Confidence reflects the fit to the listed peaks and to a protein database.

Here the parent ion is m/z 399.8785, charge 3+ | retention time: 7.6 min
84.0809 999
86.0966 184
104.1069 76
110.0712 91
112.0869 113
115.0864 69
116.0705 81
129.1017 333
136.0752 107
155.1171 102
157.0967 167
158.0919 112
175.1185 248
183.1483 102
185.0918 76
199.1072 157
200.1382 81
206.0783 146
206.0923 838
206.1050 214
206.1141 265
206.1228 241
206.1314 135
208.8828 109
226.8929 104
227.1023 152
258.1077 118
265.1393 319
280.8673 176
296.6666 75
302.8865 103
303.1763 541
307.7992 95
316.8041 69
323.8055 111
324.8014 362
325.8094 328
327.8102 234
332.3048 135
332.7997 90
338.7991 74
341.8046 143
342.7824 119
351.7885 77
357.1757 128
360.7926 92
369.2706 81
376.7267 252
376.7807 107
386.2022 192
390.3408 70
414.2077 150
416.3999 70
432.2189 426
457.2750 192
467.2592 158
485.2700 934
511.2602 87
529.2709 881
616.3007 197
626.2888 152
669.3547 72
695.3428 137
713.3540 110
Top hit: KAGEVPSPEAGR
Match confidence: 0.99
Alternatives: none in contention
Calculated monoisotopic mass: 1196.6149 Da
Explained intensity: 48%
Cleavages seen: 8 of 11
Taxon: Mus musculus
Marked peaks: 84.0809 Imm-K-NH3; 485.2700 b5; 529.2709 y5; 303.1763 y3; 432.2189 y4; 265.1393 y5^2; 175.1185 y1; 616.3007 y6; 457.2750 a5; 386.2022 b4; 467.2592 b5-H2O; 414.2077 y4-H2O; 695.3428 y7-H2O; 357.1757 internal AGEV; 258.1077 internal AGE; 112.0869 Imm-R-NH3; 158.0919 y1-NH3; 713.3540 y7; 511.2602 y5-H2O; 200.1382 b2; 185.0918 b4-NH3^2; 669.3547 b7

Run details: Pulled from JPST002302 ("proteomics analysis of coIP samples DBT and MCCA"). Species: Mus musculus. Experimental condition: treatment: anti-DBT antibody pull-down. The proteins were cleaved with trypsin. Note that the data were acquired on Q Exactive with HCD fragmentation.